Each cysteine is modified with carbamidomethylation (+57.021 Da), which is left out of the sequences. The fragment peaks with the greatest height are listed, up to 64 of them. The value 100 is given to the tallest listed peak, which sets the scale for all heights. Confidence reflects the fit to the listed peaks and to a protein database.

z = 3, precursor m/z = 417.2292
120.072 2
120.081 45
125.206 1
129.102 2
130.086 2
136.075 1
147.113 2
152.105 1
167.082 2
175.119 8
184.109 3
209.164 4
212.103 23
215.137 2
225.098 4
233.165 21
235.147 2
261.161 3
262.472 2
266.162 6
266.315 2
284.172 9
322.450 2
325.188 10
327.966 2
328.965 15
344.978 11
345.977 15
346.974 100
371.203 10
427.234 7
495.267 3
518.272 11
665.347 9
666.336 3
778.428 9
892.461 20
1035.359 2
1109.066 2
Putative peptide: LFPNLFFSHK [60%] or IFPNLFFSHK [35%]
Mass alone cannot separate the I and L versions.
Ion assignments (top candidate): y1+ +K 147.113; y2+ +H 284.172; y3+ +S 371.203; y4+ +F 518.272; y5+ +F 665.347; y6+ +L 778.428; y7+ +N 892.461; y8++ +P 495.267; b2+ +LF 261.161; y1-H2O+ 129.102; y1-NH3+ 130.086; y2-H2O+ 266.162; a2+ 233.165; PNL internal 325.188; imm(F) 120.081

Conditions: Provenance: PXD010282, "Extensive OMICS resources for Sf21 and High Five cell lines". Organisms in this study: Spodoptera frugiperda and Trichoplusia ni. The peptides result from digestion with trypsin. Fragments with a clear isotope pattern were recalculated as singly charged ions.